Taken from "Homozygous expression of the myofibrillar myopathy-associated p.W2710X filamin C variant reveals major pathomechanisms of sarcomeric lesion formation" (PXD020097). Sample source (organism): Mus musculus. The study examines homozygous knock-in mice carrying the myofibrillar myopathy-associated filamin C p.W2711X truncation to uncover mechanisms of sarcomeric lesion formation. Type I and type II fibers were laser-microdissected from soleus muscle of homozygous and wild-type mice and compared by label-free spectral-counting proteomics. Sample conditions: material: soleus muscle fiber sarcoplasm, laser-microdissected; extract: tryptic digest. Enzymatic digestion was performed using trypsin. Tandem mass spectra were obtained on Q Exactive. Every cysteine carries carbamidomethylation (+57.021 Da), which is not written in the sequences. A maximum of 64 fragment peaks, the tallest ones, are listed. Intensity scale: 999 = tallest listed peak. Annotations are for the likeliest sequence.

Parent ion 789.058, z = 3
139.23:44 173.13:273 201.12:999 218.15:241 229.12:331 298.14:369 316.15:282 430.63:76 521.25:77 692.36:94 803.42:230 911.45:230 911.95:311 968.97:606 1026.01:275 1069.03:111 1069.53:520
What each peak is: {"201.12": "a2", "218.15": "y2", "229.12": "b2", "298.14": "b3-H2O", "316.15": "b3", "521.25": "y5", "803.42": "y15^2+", "911.45": "y17^2+", "911.95": "y17^2+ isotope", "968.97": "y18^2+", "1069.03": "y20^2+"}
Match: DLSIDDTSQIRVEAMGISSEAK (prob. 90%)
Monoisotopic mass: 2364.1479 Da
Share of listed intensity explained: 75%
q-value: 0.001
Protein: Titin (Ttn, A2ASS6)
Protein positions: 13778-13799
Organism: Mus musculus
Neutral mass: 2364.152 Da